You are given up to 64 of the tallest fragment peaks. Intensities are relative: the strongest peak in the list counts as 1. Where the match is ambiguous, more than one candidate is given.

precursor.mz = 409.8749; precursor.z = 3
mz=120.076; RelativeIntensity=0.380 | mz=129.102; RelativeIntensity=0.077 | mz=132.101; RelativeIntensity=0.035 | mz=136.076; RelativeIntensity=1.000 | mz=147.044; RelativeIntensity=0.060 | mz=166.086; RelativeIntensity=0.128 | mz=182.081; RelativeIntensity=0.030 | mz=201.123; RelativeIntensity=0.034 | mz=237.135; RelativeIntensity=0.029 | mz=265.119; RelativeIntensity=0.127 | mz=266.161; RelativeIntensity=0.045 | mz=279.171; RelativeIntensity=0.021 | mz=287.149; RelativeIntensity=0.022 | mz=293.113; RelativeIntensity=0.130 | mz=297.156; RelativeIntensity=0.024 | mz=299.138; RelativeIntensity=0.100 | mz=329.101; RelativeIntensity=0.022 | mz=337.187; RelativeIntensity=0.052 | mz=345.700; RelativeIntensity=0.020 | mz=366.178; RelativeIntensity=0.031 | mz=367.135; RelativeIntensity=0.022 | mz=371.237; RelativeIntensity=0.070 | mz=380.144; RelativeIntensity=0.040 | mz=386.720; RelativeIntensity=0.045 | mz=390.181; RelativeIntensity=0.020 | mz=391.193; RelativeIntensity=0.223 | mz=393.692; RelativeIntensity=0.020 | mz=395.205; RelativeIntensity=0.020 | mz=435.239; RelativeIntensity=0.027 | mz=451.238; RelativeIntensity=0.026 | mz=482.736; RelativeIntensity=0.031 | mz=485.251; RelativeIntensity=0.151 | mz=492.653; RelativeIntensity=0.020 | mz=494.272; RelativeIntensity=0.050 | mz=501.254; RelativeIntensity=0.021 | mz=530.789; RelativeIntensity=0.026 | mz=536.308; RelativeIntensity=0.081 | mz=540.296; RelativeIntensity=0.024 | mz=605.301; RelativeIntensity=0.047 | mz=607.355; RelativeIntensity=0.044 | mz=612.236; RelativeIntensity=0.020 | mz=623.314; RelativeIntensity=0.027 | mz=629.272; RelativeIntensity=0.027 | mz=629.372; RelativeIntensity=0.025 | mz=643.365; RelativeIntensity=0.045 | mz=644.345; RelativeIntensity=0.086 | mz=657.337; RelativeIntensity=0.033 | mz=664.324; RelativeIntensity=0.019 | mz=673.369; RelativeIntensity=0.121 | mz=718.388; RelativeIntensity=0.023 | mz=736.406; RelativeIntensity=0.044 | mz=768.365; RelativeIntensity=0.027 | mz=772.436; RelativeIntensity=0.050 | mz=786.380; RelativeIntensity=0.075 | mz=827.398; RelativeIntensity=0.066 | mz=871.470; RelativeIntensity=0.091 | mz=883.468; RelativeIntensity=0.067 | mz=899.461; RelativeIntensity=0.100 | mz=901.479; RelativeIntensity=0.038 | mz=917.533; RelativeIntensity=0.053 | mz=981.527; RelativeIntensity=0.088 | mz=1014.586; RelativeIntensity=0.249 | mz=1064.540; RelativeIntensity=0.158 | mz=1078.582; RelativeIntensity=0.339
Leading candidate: YYEVHKELF
Match confidence: 0.99
Also possible: n/a
Modified residues: none | Chemical formula: C60H82N12O16 | Monoisotopic mass: 1226.5972 Da | Matched intensity: 38% | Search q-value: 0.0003 | Protein's organism: Homo sapiens | Order not fixed by the main ion series: K6-E7
Peak assignments:
- 136.076: imm Y
- 166.086: y1
- 279.171: y2
- 299.138: a2
- 337.187: y5 2+
- 366.178: int EVH
- 386.720: y6 2+
- 395.205: int HKE
- 451.238: y7 2+
- 494.272: int EVHK
- 536.308: y4
- 673.369: y5
- 772.436: y6
- 883.468: y7-H2O
- 901.479: y7
- 1064.540: y8

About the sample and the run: The material is from Homo sapiens. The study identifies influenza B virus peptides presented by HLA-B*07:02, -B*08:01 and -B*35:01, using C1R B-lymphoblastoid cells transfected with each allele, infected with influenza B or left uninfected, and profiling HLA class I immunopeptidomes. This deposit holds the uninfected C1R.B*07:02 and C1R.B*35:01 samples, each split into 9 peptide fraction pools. Sample conditions: strain: C1R.B*35:01; material: B-lymphoblastoid cells; genotype: transfected with HLA-B*35:01; treatment: uninfected; extract: HLA class I peptides immunopurified with W6/32 antibody; fraction: pool 1. These peptides were analyzed without prior protease digestion. Recorded on Q Exactive.